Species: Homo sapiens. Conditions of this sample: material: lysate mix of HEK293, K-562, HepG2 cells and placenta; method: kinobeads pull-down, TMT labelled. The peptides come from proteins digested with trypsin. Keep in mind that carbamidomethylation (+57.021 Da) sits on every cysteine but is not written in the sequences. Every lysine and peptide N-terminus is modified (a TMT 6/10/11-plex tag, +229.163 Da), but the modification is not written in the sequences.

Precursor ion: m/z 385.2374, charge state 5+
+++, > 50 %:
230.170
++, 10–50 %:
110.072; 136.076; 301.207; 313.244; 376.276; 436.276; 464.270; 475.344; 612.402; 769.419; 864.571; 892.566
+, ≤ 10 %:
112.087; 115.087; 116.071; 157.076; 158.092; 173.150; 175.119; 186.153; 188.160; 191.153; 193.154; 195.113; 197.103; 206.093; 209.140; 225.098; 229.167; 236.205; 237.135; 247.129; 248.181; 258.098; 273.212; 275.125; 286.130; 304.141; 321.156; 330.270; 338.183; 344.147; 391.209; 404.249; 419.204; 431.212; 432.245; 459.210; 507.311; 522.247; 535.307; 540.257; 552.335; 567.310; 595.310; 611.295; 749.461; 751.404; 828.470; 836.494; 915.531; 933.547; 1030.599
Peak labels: 230.17 (tag ion), 464.27 (b2), 110.07 (Imm-H), 301.21 (b1), 376.28 (y1), 475.34 (y2), 612.40 (y3), 892.57 (b4), 136.08 (Imm-Y), 864.57 (a4), 436.28 (a2), 1030.60 (y7), 933.55 (y6), 535.31 (b3), 273.21 (a1), 749.46 (y4), 836.49 (y5), 225.10 (int SH), 275.13 (int HH), 209.14 (int HV-CO), 237.14 (int HV), 419.20 (int PPSH), 507.31 (a3), 459.21 (int PSHH), 247.13 (int HH-CO), 195.11 (int PP), 197.10 (int SH-CO), 915.53 (y6-H2O)
Best match: AYAKPPSHHVK
ID confidence: confident
Mods: only the fixed ones
Explained intensity: 73%
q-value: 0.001
Taxon: Homo sapiens
Observed mass: 1921.151 Da
Stretches of unproven order: none